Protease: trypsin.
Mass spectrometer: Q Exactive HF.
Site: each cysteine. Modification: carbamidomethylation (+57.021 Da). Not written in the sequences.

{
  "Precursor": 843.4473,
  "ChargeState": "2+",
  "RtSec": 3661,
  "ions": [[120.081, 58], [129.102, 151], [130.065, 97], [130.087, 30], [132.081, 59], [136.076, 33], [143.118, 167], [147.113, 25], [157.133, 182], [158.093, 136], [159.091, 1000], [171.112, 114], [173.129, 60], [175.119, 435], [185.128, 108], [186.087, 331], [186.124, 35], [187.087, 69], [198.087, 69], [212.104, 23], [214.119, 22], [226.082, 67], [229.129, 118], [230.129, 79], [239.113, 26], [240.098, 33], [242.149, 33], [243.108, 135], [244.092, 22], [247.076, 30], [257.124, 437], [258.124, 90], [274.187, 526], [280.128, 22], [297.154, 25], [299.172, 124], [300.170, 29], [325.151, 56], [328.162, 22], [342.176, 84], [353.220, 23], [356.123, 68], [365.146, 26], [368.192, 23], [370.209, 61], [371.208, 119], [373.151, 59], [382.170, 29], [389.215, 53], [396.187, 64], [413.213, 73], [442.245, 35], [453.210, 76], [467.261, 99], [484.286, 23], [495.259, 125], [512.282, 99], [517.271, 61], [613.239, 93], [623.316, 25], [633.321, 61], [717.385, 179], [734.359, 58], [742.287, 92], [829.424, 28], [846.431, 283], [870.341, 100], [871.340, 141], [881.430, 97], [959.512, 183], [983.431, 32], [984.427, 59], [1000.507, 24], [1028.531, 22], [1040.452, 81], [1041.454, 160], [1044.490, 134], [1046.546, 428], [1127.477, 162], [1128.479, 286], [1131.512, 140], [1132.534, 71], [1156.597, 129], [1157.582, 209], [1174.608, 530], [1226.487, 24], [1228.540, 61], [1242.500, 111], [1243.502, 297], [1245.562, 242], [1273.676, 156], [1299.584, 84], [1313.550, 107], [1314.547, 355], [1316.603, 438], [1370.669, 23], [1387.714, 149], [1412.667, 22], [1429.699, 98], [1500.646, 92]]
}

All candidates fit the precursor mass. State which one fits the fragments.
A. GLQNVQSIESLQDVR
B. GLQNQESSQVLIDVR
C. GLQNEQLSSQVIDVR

Pick A, GLQNVQSIESLQDVR. Matched b and y fragment ions: 15 for A, 8 for B and 8 for C.

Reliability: secure
Interpreted peaks:
mz,ion
143.118,a(2)
158.093,y(1)-NH3
171.112,b(2)
175.119,y(1)
274.187,y(2)
299.172,b(3)
342.176,internal-QNV
371.208,y(3)-H2O
389.215,y(3)
396.187,b(4)-NH3
413.213,b(4)
484.286,a(5)
495.259,b(5)-NH3
512.282,b(5)
517.271,y(4)
623.316,b(6)-NH3
717.385,y(6)
846.431,y(7)
959.512,y(8)
1028.531,y(9)-H2O
1046.546,y(9)
1156.597,y(10)-H2O
1157.582,y(10)-NH3
1174.608,y(10)
1273.676,y(11)
1387.714,y(12)
Likely interfering peptide: NAAIANSYFTCAINR [z=2] - b(2) 186.087, b(3) 257.124, b(4) 370.209, y(6) 734.359, y(7) 881.430, y(8) 1044.490, y(10) 1245.562, y(11) 1316.603